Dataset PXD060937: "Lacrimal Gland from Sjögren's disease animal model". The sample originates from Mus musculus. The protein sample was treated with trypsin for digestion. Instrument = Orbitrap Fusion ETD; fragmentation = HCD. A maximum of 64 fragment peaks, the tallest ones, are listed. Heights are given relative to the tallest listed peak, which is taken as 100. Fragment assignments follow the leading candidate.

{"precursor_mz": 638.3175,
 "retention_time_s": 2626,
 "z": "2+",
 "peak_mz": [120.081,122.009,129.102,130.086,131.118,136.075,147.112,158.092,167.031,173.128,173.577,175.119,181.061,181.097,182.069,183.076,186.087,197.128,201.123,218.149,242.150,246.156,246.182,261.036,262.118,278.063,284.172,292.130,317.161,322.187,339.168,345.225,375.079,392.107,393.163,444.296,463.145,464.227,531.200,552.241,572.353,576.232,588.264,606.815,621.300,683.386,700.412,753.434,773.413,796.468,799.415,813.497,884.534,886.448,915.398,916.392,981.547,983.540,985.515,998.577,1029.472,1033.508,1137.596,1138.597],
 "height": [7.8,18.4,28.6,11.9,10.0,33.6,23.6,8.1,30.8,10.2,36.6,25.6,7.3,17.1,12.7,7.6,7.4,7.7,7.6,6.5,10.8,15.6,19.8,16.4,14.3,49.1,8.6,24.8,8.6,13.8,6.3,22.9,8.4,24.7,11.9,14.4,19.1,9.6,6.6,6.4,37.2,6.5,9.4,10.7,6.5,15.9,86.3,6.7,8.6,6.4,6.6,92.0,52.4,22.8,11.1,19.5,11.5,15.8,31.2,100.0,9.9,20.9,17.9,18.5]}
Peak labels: 175.119 is y1 +R, 246.156 is y2 +A, 345.225 is y3 +V, 444.296 is y4 +V, 572.353 is y5 +Q, 700.412 is y6 +Q, 813.497 is y7 +L, 884.534 is y8 +A, 998.577 is y9 +N, 278.063 is b2 +C(+45.99)Q, 392.107 is b3 +N, 463.145 is b4 +A, 576.232 is b5 +L, 158.092 is y1-17, 683.386 is y6-17, 796.468 is y7-17, 981.547 is y9-17, 261.036 is b2-17, 375.079 is b3-17, 122.009 is a1, 186.087 is int NA, 242.150 is int LQ
Assignment: C(+45.99)QNALQQVVAR, 99%
Theoretical neutral mass: 1274.6224 Da; Matched intensity: 52%; Backbone bonds with an ion: 9 of 10; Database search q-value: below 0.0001; Protein's organism: Mus musculus